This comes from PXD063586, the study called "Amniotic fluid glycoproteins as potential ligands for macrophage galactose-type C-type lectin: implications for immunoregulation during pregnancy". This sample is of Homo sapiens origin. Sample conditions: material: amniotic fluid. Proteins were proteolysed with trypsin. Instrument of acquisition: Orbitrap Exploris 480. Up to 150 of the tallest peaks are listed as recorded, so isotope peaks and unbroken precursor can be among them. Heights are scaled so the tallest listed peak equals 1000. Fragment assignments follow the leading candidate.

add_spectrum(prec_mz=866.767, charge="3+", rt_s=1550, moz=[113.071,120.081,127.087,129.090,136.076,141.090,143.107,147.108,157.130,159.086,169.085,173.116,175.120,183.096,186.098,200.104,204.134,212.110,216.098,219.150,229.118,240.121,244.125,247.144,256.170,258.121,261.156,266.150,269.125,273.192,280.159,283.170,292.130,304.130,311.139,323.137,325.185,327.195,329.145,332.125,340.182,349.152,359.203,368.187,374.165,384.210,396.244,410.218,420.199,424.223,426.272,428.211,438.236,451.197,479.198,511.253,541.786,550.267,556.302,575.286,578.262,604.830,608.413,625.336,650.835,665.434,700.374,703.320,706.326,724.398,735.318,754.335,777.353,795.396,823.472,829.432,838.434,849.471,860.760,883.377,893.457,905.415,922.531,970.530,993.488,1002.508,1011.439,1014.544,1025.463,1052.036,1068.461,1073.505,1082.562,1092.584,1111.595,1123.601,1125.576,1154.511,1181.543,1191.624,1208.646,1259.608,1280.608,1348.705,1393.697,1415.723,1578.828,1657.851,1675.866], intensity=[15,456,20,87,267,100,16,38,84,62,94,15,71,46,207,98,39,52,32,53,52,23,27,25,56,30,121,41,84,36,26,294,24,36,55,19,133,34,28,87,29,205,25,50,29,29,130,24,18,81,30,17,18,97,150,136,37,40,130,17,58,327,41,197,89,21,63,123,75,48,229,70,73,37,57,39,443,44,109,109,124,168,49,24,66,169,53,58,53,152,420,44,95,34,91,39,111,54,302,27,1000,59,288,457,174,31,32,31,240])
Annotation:
204.134  y2
261.156  y3
424.223  y4
511.253  y5
754.335  y7
883.377  y8
1011.439  y9
1068.461  y10
1181.543  y11
1280.608  y12
1393.697  y13
1578.828  y14
1675.866  y15
838.434  y15^2
1002.508  y18^2
1052.036  y19^2
1125.576  y20^2
349.152  b3
244.125  y3-NH3
1657.851  y15-H2O
829.432  y15-H2O^2
893.457  y16-H2O^2
993.488  y18-H2O^2
332.125  b3-NH3
479.198  b4-NH3
578.262  b5-NH3
706.326  b6-H2O
777.353  b7-H2O
905.415  b8-H2O
650.835  b11-H2O^2
700.374  b12-H2O^2
849.471  b15-H2O^2
860.760  precursor-H2O^3
200.104  internal AQ
219.150  internal FV-CO
229.118  internal VE
247.144  internal FV
311.139  internal YF
329.145  internal EAQ
428.211  internal VEAQ
608.413  internal PK(+57.02)IVL
665.434  internal PK(+57.02)IVLG
120.081  immonium F
136.076  immonium Y
Peptide: QGYFVEAQPK(+57.02)IVLGQEQDSYGGK
Confidence: fairly high, 90%
PTMs: carbamidomethylation on K10
Molecular formula: C116H176N30O38
Intensity explained: 49%
Bonds covered: 16 of 22
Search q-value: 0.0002
Neutral mass: 2597.279 Da